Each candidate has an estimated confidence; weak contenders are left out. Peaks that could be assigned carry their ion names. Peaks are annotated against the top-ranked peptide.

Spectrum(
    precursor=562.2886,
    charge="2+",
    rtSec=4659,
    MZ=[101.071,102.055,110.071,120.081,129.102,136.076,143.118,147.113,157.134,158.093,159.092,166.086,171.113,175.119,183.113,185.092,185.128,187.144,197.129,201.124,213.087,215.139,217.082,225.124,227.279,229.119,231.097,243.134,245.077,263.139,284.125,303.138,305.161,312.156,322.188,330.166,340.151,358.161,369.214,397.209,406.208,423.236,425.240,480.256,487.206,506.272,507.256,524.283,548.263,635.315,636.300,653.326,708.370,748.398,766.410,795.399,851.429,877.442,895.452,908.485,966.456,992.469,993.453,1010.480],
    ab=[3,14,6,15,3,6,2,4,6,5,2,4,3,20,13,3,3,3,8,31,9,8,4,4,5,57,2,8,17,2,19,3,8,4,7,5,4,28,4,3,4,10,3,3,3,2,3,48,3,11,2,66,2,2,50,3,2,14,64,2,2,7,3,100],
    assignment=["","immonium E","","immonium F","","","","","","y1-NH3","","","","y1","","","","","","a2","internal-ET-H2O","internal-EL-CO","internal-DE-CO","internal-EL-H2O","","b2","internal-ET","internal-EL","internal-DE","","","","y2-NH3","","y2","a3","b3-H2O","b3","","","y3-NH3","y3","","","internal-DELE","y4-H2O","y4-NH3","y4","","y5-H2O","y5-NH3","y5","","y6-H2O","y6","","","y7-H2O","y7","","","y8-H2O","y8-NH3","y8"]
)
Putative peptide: IDELETTFR
Assignment confidence: very high
Not ruled out: -
Modified residues: none | Molecular formula: C49H78N12O18 | Precursor error: +6.2 ppm | Precursor neutral mass: 1122.563 Da | Stretches of unproven order: none

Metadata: Peptides were generated by digestion with trypsin. Fragmentation type: HCD.